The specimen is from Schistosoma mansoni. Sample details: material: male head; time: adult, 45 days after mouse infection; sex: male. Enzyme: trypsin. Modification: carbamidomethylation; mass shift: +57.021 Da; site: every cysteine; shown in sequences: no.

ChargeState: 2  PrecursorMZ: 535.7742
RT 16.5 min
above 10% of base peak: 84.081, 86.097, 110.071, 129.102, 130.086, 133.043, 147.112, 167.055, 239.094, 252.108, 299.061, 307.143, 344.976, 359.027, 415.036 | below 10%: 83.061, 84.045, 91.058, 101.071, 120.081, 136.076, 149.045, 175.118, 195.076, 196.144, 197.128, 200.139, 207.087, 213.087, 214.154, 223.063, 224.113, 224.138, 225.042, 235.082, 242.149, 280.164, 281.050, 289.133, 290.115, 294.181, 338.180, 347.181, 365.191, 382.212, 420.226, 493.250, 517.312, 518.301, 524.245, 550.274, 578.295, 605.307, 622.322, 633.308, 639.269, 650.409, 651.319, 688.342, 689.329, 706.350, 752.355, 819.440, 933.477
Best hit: HNIQGTLCK
Match probability: 0.99
Elemental formula: C44H75N15O14S
Precursor mass error: -0.0 ppm
Share of listed intensity explained: 47%
Bonds covered: 8 of 8
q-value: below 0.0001
Precursor neutral mass: 1069.534 Da
Order not fixed by the main ion series: none
Annotated peaks: immonium H (110.071), b2 (252.108), y2 (307.143), y1-H2O (129.102), immonium L/I (86.097), immonium K-NH3 (84.081), y1 (147.112), immonium C(cam) (133.043), y1-NH3 (130.086), b6-H2O (633.308), b3-H2O (347.181), b3 (365.191), b2-NH3 (235.082), y5 (578.295), b6 (651.319), y3 (420.226), y2-H2O (289.133), y8 (933.477), b4 (493.250), y6-NH3 (689.329), y7 (819.440), y2-NH3 (290.115), immonium Q-NH3 (84.045), a2 (224.113), immonium Q (101.071), y6 (706.350), y6-H2O (688.342), b5 (550.274)